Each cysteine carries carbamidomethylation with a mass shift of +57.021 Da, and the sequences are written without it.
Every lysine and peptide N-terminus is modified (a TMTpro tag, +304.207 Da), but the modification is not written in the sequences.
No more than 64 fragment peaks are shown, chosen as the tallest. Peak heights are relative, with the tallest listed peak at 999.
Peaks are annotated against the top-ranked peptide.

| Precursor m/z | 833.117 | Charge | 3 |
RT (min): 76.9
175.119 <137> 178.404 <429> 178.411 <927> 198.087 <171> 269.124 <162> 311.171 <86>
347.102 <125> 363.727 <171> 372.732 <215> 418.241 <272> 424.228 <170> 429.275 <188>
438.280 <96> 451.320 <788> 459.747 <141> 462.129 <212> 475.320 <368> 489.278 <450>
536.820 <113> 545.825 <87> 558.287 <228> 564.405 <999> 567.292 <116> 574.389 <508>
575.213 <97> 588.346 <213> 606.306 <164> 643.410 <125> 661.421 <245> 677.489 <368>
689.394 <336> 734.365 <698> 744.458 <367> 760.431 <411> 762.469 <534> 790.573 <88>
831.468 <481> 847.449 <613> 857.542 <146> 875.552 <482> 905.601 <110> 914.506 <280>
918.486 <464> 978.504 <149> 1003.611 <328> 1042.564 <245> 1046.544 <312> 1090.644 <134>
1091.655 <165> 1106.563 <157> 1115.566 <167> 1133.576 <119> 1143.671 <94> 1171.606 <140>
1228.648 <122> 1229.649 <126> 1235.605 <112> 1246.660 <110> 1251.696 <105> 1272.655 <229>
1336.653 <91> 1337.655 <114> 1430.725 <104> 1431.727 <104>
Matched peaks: 175.119 y1 | 418.241 y4 | 489.278 y5 | 588.346 y6 | 689.394 y7 | 760.431 y8 | 831.468 y9 | 978.504 y10 | 1106.563 y11 | 1235.605 y12 | 1336.653 y13 | 475.320 b2 | 574.389 b3 | 661.421 b4 | 762.469 b5 | 875.552 b6 | 1003.611 b7 | 1090.644 b8 | 914.506 y10-CH4SO | 1042.564 y11-CH4SO | 1171.606 y12-CH4SO | 1272.655 y13-CH4SO | 1430.725 y15-CH4SO | 643.410 b4-H2O | 744.458 b5-H2O | 857.542 b6-H2O | 1143.671 b9-H2O | 1091.655 b8 M+1 | 1337.655 y13 M+1 | 1431.727 y15-CH4SO M+1
Proposed sequence: GLVSTLQSATEQM(ox)AATVAGSVR [99%]
PTMs: oxidation on M13
Calculated mass: 2496.3178 Da
Intensity explained: 45%
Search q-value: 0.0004
Protein: Enhancer of mRNA-decapping protein 4 (EDC4, Q6P2E9)
Precursor neutral mass: 2496.329 Da

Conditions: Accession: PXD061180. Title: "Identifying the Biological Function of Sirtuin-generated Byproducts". Sample species: Homo sapiens. The sample: strain: HCT116; material: cell lysate; extract: soluble fraction after 48-58 °C heat gradient; multiplexed treatments: water control, O-acetyl-ADP-ribose, ADP-ribose, nicotinamide, NAD, AMP (1 mM each). The peptides result from digestion with trypsin. Instrument: Orbitrap Fusion Lumos; fragmentation: HCD.